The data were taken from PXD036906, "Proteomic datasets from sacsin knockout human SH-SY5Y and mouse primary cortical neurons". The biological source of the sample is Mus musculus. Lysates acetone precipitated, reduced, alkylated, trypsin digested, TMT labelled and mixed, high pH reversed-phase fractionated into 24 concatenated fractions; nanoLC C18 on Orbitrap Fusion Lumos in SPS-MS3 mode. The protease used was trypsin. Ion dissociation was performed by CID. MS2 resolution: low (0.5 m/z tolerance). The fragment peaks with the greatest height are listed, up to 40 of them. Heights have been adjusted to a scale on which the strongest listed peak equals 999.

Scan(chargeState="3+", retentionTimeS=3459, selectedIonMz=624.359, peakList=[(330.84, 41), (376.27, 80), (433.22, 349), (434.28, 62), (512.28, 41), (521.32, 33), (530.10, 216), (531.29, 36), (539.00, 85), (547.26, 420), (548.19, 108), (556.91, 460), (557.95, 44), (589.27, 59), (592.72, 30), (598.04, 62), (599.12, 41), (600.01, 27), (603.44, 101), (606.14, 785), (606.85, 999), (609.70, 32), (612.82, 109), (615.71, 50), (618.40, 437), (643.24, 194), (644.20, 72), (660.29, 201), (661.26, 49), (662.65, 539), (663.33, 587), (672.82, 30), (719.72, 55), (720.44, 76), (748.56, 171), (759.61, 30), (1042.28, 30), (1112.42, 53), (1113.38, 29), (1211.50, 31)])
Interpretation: [TMT6plex]-LQQPDTEAVLNGK[TMT6plex]
Confidence: very high
Alternatives: none in contention
Calculated mass: 1870.0566 Da; Explained intensity: 62%; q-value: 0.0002; Stretches of unproven order: L1-E7
Marked peaks: y1 (376.27), y2 (433.22), y3 (547.26), y4 (660.29), y4^2 (330.84), y5 (759.61), b7^2 (521.32), b8 (1112.42), b8^2 (556.91), b9 (1211.50), b9^2 (606.14), b10^2 (663.33), b12^2 (748.56), y4-NH3 (643.24), b7-H2O^2 (512.28), p-H2O^3 (618.40), y2+i (434.28), y3+i (548.19), y4-NH3+i (644.20), y4+i (661.26), b8+i (1113.38)